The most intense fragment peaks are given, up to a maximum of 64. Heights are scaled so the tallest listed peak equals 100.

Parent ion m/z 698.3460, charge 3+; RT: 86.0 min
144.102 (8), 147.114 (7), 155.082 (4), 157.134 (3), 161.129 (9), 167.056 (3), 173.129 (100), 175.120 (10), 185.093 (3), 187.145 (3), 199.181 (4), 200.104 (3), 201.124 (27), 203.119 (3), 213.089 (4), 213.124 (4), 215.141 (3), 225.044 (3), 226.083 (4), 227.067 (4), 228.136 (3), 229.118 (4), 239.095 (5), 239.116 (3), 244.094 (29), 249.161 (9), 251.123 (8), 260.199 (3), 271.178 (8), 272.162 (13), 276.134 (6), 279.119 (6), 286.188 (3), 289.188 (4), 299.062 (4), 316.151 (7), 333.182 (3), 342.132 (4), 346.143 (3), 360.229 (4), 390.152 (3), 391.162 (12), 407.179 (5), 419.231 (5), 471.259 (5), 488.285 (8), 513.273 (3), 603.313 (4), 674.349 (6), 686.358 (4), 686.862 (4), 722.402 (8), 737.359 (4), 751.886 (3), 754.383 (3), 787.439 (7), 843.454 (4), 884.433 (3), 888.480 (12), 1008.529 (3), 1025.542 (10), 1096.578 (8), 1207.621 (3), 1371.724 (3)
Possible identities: unknown

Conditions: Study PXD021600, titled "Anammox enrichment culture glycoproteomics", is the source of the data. The study's record names Candidatus Kuenenia stuttgartensis and Candidatus Brocadia sapporoensis. Bead-beating lysis, TCA precipitation, reduction/alkylation, trypsin digestion, HLB desalting, optional ZIC glycopeptide enrichment or in-gel digestion; nanoLC C18 on Q Exactive Plus, DDA top10 (MS2 17K or 140K resolution). Experimental condition: material: enrichment culture biomass. Proteolysis: trypsin. Fragmentation by HCD.